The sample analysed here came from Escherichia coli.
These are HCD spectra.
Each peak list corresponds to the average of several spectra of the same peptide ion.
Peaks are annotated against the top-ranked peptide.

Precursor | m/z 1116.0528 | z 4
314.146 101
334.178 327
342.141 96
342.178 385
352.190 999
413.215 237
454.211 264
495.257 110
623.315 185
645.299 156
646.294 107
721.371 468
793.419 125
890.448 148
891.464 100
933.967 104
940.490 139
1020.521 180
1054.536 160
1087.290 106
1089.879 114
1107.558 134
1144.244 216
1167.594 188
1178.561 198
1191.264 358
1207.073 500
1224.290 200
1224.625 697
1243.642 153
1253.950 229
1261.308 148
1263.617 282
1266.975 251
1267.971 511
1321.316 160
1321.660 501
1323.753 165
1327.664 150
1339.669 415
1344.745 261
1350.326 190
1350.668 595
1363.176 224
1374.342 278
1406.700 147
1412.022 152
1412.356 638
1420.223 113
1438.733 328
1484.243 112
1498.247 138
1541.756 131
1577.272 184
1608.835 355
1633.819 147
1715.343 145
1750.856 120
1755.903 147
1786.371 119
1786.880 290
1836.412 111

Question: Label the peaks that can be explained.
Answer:
* 1224.625 = y33(3+)+i
* 1412.356 = y38(3+)+i
* 1350.668 = y36(3+)+i
* 1321.660 = b24(2+)
* 1207.073 = y21(2+)
* 721.371 = y6
* 342.178 = b3
* 1191.264 = y32(3+)
* 1786.880 = y32(2+)+i
* 1263.617 = y22(2+)
* 454.211 = y3
* 1266.975 = y34(3+)
* 413.215 = b4
* 1363.176 = y24(2+)
* 1224.290 = y33(3+)
* 1178.561 = y20(2+)
* 1350.326 = y36(3+)
* 1167.594 = y31(3+)
* 1577.272 = y28(2+)
* 1020.521 = y9
* 1321.316 = y35(3+)
* 645.299 = b6-18
* 1412.022 = y38(3+)
* 1327.664 = y23(2+)
* 890.448 = b8
* 1633.819 = y29(2+)
* 1715.343 = y30(2+)
* 1541.756 = y27(2+)
* 1750.856 = y31(2+)
* 1786.371 = y32(2+)
* 1484.243 = y26(2+)
* 646.294 = b6-17
* 314.146 = QNA internal
* 891.464 = y8

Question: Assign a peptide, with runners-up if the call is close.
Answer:
1. VQNASYQVAAYLADEIAKLGPYEFIC[Carbamidomethyl]TGRPDEGIPAVC[Carbamidomethyl]FK | very strong, 99%

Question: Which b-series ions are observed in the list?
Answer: b3, b4, b8 and b24.